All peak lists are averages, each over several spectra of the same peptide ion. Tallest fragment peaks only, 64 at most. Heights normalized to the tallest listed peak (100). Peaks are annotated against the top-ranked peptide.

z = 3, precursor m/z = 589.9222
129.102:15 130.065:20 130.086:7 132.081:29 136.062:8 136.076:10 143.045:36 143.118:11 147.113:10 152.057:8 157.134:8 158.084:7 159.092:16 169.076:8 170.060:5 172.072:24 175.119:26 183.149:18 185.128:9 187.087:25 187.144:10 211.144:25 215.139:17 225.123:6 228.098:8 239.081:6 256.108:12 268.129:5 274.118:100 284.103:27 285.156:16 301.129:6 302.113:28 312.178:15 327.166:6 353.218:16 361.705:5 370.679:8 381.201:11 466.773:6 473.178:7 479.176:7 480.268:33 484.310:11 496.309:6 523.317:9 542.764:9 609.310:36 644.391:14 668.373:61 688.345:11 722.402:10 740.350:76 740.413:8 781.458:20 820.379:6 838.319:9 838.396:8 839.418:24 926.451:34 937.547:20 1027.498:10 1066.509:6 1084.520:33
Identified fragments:
  175.119 y1 +R
  312.178 y2 +H
  479.176 y3 +S(ph)
  302.113 b2 +DW
  473.178 b4 +NG
  381.201 y3-H3PO4
  480.268 y4-H3PO4
  609.310 y5-H3PO4
  740.350 y6-H3PO4
  370.679 y6-H3PO4(2+)
  839.418 y7-H3PO4
  926.451 y8-H3PO4
  1027.498 y9-H3PO4
  1084.520 y10-H3PO4
  542.764 y10-H3PO4(2+)
  284.103 b2-H2O
  274.118 a2
  172.072 internal NG
  285.156 internal NGL
  301.129 internal WN
  159.092 imm(W)
Sequence: DWNGLGTSVMEVS(ph)HR - 99%
Chemical formula: C71H111N22O27PS | Calculated monoisotopic mass: 1766.7447 Da | Intensity explained: 49% | Species: Escherichia coli

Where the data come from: The sample under study is from Escherichia coli. How were the ions fragmented? By HCD.